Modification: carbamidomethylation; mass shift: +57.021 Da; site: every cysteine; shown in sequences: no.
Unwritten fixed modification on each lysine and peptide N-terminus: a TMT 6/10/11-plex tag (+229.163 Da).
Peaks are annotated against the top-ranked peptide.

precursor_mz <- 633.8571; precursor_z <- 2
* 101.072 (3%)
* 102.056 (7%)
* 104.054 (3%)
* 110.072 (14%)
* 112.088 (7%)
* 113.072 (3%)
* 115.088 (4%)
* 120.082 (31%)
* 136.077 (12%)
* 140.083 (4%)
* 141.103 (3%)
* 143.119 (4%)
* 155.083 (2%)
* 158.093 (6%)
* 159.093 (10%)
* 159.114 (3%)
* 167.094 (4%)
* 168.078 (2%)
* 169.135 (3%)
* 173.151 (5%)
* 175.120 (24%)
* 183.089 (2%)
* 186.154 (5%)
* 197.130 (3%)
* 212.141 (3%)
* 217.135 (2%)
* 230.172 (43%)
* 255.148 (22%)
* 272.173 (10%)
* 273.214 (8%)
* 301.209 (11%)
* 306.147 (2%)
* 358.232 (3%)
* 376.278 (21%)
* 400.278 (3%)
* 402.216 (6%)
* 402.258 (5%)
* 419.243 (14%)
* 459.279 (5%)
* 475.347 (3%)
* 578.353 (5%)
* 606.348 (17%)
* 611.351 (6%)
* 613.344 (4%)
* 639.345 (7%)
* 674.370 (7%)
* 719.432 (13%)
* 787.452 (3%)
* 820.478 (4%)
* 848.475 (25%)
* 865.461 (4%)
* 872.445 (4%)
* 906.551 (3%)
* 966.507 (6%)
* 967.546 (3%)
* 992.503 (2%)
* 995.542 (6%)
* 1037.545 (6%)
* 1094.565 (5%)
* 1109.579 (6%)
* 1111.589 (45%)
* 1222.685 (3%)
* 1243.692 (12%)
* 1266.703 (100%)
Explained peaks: 230.172 cleaved tag | 120.082 Imm-F | 848.475 b6 | 175.120 y1 | 255.148 y2-NH3 | 606.348 b4 | 419.243 y3 | 719.432 b5 | 301.209 b1 | 272.173 y2 | 273.214 a1 | 102.056 Imm-E | 112.088 Imm-R-NH3 | 995.542 b7 | 158.093 y1-NH3 | 966.507 y8 | 402.216 y3-NH3 | 402.258 b2 | 459.279 b3 | 578.353 a4 | 865.461 y7 | 820.478 a6 | 967.546 a7 | 306.147 TGF internal
Match: ATGFLEFPR
Chance of being right: 99%
Share of listed intensity explained: 46%
Bonds covered: 8 of 8
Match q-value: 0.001
Protein: Glutamate synthase [NADPH] small chain (gltD, Q0K673)
Location: 4-12
Taxon: Cupriavidus necator
Measured neutral mass: 1265.700 Da
Order not shown by the fragments: none

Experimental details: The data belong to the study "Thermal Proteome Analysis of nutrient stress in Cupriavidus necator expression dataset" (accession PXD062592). The sample was sourced from Cupriavidus necator H16. Conditions of this sample: strain: H16; material: cells. The peptides come from proteins digested with trypsin. The peptides were measured on Q Exactive. Fragment peaks have been charge-reduced to 1+ wherever their charge could be determined.